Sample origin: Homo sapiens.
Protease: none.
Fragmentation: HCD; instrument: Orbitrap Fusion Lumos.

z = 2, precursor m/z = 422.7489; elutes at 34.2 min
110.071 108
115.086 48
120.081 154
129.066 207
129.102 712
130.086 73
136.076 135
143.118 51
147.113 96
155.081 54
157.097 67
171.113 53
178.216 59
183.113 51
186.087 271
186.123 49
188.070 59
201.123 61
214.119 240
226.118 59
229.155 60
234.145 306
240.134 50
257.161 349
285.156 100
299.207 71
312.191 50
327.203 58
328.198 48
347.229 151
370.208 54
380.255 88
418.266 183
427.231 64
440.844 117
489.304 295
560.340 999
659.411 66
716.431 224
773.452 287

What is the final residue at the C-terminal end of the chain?
Lysine [K].

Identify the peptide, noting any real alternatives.
AGGVAAAISK (99%)

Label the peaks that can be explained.
147.113: y1
234.145: y2
347.229: y3
418.266: y4
489.304: y5
560.340: y6
659.411: y7
716.431: y8
773.452: y9
129.066: b2
186.087: b3
285.156: b4
427.231: b6
129.102: y1-18
130.086: y1-17
257.161: a4
143.118: VA-28 internal
157.097: GV internal
171.113: VA internal
183.113: IS-18 internal
201.123: IS internal
214.119: GGV internal
327.203: AAAI internal

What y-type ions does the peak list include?
y1, y2, y3, y4, y5, y6, y7, y8 and y9.

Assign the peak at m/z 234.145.
The ion at m/z 234.145 is y2, corresponding to the last 2 residues (SK), charge 1+.

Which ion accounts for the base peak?
It is y6 at m/z 560.340: the last 6 residues (AAAISK), charge 1+.